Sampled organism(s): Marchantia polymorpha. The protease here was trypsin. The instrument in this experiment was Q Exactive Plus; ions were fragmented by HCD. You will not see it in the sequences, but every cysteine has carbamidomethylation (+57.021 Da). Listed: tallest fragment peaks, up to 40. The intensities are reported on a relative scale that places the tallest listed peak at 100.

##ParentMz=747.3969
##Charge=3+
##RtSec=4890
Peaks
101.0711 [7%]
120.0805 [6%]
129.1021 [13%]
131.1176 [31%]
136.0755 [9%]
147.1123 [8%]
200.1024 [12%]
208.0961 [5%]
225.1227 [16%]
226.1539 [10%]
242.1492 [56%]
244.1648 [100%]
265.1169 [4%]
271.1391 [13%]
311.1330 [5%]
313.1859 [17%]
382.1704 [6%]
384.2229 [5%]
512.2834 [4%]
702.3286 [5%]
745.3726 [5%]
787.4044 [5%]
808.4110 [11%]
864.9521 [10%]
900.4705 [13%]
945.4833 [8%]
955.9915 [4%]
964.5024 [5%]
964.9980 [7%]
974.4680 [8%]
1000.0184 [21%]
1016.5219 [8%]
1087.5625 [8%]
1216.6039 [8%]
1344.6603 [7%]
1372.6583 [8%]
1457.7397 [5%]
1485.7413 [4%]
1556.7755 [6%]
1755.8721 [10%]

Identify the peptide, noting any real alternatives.
LQAQALSALQEAASIEKEDPK (firm, 99%)

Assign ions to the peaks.
m/z 101.0711: imm. Q
m/z 129.1021: y1-H2O
m/z 147.1123: y1
m/z 200.1024: internal QA
m/z 225.1227: b2-NH3
m/z 226.1539: y2-H2O
m/z 242.1492: b2
m/z 244.1648: y2
m/z 271.1391: internal AQA
m/z 313.1859: b3
m/z 384.2229: internal AQAL
m/z 512.2834: b5
m/z 745.3726: y6
m/z 808.4110: y15++
m/z 864.9521: y16++
m/z 900.4705: y17++
m/z 945.4833: y8
m/z 955.9915: y18-NH3++
m/z 964.5024: y18++
m/z 964.9980: y18++ isotope
m/z 1000.0184: y19++
m/z 1016.5219: y9
m/z 1087.5625: y10
m/z 1216.6039: y11
m/z 1344.6603: y12
m/z 1457.7397: y13